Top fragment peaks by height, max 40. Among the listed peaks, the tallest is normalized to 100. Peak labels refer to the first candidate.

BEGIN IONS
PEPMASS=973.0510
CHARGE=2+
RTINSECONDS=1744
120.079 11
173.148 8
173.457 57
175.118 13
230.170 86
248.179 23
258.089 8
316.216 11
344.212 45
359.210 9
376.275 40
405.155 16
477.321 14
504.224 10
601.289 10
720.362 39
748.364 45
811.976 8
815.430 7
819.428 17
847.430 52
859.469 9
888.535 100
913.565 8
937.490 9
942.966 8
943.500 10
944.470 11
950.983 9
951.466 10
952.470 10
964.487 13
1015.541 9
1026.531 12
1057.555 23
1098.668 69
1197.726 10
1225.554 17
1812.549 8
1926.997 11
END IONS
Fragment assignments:
  376.275 y1
  477.321 y2
  888.535 y7
  1098.668 y9
  1197.726 y10
  344.212 b1
  601.289 b3
  748.364 b4
  847.430 b5
  944.470 b6
  1057.555 b7
  316.216 a1
  258.089 int(PC(+57.02))
  405.155 int(PC(+57.02)F)
  504.224 int(PC(+57.02)FV)
  120.079 immonium F
  230.170 tag ion
Plausible peptides:
* (+229.16)-NPC(+57.02)FVPIPGSGLTK(+229.16) (high, 99%)
Modified residues: a TMT 6/10/11-plex tag on the N-terminus, carbamidomethylation on C3 and a TMT 6/10/11-plex tag on K14; Monoisotopic mass: 1944.0908 Da

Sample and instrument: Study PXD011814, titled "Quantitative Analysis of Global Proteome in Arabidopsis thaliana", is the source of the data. This sample is of Arabidopsis thaliana origin. Liquid nitrogen grinding, urea lysis, TCA precipitation, trypsin digestion, TMT 6-plex labelling, high pH RP-HPLC into 18 fractions, nanoLC-MS/MS on Q Exactive with EASY-nLC 1000. Recorded for this sample: material: seedling. The peptides result from digestion with trypsin. Acquisition details: instrument Q Exactive, fragmentation HCD.